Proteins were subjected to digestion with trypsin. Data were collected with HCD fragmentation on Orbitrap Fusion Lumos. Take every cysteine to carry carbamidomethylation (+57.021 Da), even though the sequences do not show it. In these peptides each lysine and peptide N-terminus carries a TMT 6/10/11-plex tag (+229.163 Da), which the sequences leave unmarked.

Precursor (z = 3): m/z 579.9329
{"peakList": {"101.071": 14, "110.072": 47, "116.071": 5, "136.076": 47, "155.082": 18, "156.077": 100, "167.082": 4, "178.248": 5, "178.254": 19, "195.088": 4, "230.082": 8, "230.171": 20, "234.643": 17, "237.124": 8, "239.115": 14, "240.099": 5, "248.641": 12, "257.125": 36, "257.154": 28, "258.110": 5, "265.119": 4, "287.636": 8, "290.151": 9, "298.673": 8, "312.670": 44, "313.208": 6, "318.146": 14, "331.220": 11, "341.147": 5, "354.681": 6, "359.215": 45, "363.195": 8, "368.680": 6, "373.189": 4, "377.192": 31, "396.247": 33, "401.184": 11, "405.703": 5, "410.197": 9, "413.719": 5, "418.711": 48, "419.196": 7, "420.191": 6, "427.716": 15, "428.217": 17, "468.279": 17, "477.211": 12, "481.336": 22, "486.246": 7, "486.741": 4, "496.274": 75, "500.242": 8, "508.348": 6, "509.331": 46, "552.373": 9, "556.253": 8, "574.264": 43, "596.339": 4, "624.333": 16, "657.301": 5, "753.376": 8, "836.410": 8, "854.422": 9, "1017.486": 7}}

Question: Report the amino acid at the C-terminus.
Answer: It is histidine (H).

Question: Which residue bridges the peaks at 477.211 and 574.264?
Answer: Observed difference: 97.053. Matching residue: proline (P). Residue mass: 97.053.

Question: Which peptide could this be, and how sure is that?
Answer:
* EHQETYM(+15.99)PGYTH (99%)

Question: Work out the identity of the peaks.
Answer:
101.071 → imm(Q)
110.072 → imm(H)
136.076 → imm(Y)
155.082 → PG internal
156.077 → y1
230.171 → whole tag
237.124 → TY-CO internal
239.115 → y2-H2O
240.099 → QE-H2O internal
248.641 → b2++
257.125 → y2
258.110 → QE internal
265.119 → TY internal
287.636 → y5++
312.670 → b3++
318.146 → PGY internal
331.220 → a1
359.215 → b1
368.680 → b4-NH3++
377.192 → b4++
418.711 → b5-H2O++
419.196 → PGYT internal
420.191 → y3
427.716 → b5++
468.279 → a2
477.211 → y4
496.274 → b2
500.242 → b6-H2O++
556.253 → y5-H2O
574.264 → y5
596.339 → a3
624.333 → b3
657.301 → y6-CH4SO
753.376 → b4
836.410 → b5-H2O
854.422 → b5
1017.486 → b6